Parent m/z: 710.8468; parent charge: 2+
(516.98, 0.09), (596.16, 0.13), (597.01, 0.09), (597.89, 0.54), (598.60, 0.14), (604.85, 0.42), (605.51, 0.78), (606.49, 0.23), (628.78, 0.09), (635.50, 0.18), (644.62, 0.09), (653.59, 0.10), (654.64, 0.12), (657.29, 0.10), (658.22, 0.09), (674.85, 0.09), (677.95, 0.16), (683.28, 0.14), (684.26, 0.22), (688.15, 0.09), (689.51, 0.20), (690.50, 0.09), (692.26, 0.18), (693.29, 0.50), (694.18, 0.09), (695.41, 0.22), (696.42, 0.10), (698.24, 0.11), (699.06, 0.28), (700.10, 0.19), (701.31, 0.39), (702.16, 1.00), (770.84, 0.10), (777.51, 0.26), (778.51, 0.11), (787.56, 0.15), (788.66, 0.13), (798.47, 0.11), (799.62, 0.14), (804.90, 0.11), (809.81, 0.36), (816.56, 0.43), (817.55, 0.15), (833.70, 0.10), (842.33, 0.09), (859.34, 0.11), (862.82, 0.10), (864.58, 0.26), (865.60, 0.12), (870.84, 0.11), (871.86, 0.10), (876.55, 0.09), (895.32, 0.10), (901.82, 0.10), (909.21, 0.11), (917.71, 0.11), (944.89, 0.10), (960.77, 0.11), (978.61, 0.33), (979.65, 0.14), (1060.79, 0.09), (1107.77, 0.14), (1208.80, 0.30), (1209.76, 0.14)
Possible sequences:
#1 LVTENSGDPFWR (confidence 99%)
Monoisotopic mass: 1419.6783 Da | Backbone bonds with an ion: 7 of 11 | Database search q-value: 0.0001 | Neutral mass: 1419.679 Da
Fragment ions:
(516.98, 0.09) ?, (596.16, 0.13) ?, (597.01, 0.09) ?, (597.89, 0.54) ?, (598.60, 0.14) ?, (604.85, 0.42) y10++, (605.51, 0.78) y4, (606.49, 0.23) y4 iso1, (628.78, 0.09) ?, (635.50, 0.18) ?, (644.62, 0.09) ?, (653.59, 0.10) ?, (654.64, 0.12) y11++, (657.29, 0.10) ?, (658.22, 0.09) ?, (674.85, 0.09) ?, (677.95, 0.16) ?, (683.28, 0.14) ?, (684.26, 0.22) ?, (688.15, 0.09) ?, (689.51, 0.20) ?, (690.50, 0.09) ?, (692.26, 0.18) ?, (693.29, 0.50) ?, (694.18, 0.09) ?, (695.41, 0.22) ?, (696.42, 0.10) ?, (698.24, 0.11) ?, (699.06, 0.28) ?, (700.10, 0.19) ?, (701.31, 0.39) ?, (702.16, 1.00) precursor-H2O++, (770.84, 0.10) ?, (777.51, 0.26) y6, (778.51, 0.11) y6 iso1, (787.56, 0.15) ?, (788.66, 0.13) ?, (798.47, 0.11) ?, (799.62, 0.14) ?, (804.90, 0.11) ?, (809.81, 0.36) ?, (816.56, 0.43) b8, (817.55, 0.15) b8 iso1, (833.70, 0.10) ?, (842.33, 0.09) ?, (859.34, 0.11) ?, (862.82, 0.10) ?, (864.58, 0.26) y7, (865.60, 0.12) y7 iso1, (870.84, 0.11) ?, (871.86, 0.10) ?, (876.55, 0.09) ?, (895.32, 0.10) ?, (901.82, 0.10) ?, (909.21, 0.11) ?, (917.71, 0.11) ?, (944.89, 0.10) ?, (960.77, 0.11) ?, (978.61, 0.33) y8, (979.65, 0.14) y8 iso1, (1060.79, 0.09) ?, (1107.77, 0.14) y9, (1208.80, 0.30) y10, (1209.76, 0.14) y10 iso1

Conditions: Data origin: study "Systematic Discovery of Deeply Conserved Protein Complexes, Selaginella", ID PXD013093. Sample from Selaginella moellendorffii. Sample conditions: run type: fraction series; material: green tissue; extract: native protein extract, size exclusion chromatography; fraction: SEC fraction 26. Peptides were generated by digestion with trypsin. MS instrument: Orbitrap Fusion Lumos. The fragment scans are low resolution (about ±0.5 m/z).